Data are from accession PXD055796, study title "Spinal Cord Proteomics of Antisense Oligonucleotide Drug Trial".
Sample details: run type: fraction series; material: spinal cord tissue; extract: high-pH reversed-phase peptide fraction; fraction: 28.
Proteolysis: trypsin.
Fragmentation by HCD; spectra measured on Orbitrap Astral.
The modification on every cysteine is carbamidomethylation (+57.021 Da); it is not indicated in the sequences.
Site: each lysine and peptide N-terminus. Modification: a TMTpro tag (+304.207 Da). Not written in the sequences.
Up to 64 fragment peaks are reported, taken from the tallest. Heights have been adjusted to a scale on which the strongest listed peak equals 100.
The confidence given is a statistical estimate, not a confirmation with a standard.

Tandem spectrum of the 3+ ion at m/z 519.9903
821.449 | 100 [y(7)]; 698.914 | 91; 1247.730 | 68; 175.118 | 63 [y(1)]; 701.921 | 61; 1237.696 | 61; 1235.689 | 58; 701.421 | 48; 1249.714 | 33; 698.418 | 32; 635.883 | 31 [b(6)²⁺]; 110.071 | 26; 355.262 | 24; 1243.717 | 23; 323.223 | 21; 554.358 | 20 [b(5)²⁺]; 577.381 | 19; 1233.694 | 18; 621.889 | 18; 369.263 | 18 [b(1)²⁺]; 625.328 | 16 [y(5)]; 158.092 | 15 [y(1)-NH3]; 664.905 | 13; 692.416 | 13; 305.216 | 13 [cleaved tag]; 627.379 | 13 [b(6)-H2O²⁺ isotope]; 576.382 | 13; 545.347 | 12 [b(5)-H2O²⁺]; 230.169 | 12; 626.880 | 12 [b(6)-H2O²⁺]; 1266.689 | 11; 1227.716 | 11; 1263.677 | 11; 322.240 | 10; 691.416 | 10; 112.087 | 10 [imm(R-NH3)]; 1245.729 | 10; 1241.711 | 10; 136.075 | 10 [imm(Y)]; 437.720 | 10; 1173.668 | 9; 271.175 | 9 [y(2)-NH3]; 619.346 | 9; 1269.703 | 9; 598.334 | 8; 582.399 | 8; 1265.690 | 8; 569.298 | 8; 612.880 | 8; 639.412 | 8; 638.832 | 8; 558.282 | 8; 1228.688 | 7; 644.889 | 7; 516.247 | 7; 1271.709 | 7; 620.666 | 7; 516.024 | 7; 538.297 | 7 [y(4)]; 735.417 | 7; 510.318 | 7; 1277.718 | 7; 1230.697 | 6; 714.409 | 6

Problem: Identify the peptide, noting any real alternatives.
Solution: KPVSSYLR
Probability: 0.99

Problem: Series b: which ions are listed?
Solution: b1, b5 and b6.

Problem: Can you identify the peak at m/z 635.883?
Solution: Ion: b(6)²⁺. m/z: 635.883. Corresponds to the first 6 residues (KPVSSY), charge 2+.

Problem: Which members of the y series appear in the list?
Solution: y1, y4, y5 and y7.